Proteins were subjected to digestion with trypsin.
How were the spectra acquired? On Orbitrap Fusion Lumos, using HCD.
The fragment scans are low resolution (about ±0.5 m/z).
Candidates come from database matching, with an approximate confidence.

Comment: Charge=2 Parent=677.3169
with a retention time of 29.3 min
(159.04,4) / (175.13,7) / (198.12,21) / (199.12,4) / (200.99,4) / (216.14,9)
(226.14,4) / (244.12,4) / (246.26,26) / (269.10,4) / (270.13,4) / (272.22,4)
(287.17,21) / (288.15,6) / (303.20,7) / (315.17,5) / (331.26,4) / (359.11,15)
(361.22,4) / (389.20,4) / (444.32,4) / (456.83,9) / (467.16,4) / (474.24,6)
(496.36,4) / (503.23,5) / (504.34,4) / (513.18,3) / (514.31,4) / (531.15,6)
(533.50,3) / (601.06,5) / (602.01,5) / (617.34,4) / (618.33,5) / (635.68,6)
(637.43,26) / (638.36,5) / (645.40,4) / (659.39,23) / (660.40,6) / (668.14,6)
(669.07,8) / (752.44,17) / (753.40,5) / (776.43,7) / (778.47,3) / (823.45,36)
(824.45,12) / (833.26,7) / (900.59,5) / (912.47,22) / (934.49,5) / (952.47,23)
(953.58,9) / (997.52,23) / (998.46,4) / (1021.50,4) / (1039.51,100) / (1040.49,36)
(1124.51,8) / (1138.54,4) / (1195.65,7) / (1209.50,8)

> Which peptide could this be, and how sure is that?
1. ASGVSEADYLDAR (confidence 0.99)

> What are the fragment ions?
175.13 = y1; 246.26 = y2; 361.22 = y3; 474.24 = y4; 637.43 = y5; 752.44 = y6; 823.45 = y7; 952.47 = y8; 1039.51 = y9; 1138.54 = y10; 1195.65 = y11; 159.04 = b2; 216.14 = b3; 315.17 = b4; 531.15 = b6; 934.49 = y8-H2O; 1021.50 = y9-H2O; 198.12 = b3-H2O; 513.18 = b6-H2O; 287.17 = a4; 638.36 = y5 M+1; 753.40 = y6 M+1; 824.45 = y7 M+1; 953.58 = y8 M+1; 1040.49 = y9 M+1

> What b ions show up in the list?
b2, b3, b4 and b6.

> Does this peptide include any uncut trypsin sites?
None were missed.